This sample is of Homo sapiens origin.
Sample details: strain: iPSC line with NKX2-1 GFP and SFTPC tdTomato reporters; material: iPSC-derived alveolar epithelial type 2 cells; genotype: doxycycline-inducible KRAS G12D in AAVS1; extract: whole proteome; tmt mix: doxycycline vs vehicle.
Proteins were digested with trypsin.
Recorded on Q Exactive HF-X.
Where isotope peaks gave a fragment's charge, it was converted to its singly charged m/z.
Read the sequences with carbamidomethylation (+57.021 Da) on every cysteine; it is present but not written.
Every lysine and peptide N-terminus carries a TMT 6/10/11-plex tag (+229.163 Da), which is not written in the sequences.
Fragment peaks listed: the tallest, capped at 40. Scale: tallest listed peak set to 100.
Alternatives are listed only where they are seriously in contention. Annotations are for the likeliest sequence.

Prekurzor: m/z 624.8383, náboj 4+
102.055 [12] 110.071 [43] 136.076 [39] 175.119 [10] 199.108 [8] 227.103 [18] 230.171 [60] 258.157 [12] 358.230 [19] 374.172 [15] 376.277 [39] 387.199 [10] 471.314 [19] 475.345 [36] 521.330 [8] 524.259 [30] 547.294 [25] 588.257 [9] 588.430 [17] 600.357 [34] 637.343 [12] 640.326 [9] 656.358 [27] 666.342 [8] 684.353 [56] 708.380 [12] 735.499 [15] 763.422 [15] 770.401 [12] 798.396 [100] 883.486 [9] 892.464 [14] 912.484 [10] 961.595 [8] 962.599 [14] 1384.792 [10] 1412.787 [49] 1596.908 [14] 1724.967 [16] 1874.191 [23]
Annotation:
Imm-E: 102.055
Imm-H: 110.071
Imm-Y: 136.076
y(1): 175.119
whole tag: 230.171
y(2)-CH4SO: 258.157
b(1): 358.230
y(3)-CH4SO: 387.199
b(2): 471.314
y(4)-CH4SO: 524.259
y(4): 588.257
b(3): 600.357
y(5)-CH4SO: 637.343
y(6)-CH4SO: 708.380
b(4): 763.422
b(5): 892.464
a(7): 1384.792
b(7): 1412.787
b(9): 1596.908
b(10): 1724.967
Sequence: QIEYEYKLAQALHEM(ox)R 0.99
Formula: C106[13C]8H180N26[15N]2O32S | Share of listed intensity explained: 49% | Cleavages seen: 10 of 15 | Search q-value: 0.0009 | Residues the ladder does not order: Y6-K7, L8-A9, A11-L12, H13-M15